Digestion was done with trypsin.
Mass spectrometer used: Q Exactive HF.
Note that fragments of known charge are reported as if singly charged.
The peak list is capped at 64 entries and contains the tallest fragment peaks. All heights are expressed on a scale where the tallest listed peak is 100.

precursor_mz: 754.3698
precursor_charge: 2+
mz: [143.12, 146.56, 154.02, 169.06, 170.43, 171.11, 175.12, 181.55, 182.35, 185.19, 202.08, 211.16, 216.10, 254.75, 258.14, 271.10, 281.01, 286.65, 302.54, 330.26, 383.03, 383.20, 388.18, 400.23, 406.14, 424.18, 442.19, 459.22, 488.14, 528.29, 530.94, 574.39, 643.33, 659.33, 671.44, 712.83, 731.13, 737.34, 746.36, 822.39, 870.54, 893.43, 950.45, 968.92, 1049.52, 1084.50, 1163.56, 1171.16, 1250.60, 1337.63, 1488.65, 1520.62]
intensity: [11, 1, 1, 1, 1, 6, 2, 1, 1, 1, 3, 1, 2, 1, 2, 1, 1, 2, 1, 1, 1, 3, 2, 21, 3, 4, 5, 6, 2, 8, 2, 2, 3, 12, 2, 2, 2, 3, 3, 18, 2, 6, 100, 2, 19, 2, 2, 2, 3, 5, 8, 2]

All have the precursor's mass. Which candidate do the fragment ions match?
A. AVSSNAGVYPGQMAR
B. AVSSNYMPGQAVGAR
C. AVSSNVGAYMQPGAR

C, i.e. AVSSNVGAYMQPGAR. How many b and y ions does each candidate match? 10 for A, 8 for B and 14 for C.

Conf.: almost certain, 99%
Peaks accounted for: 143.12 = a2; 171.11 = b2; 175.12 = y1; 202.08 = internal SN; 258.14 = b3; 383.20 = y4-17; 388.18 = internal VSSN; 400.23 = y4; 442.19 = b5-17; 459.22 = b5; 528.29 = y5; 659.33 = y6; 822.39 = y7; 893.43 = y8; 950.45 = y9; 1049.52 = y10; 1163.56 = y11; 1250.60 = y12; 1337.63 = y13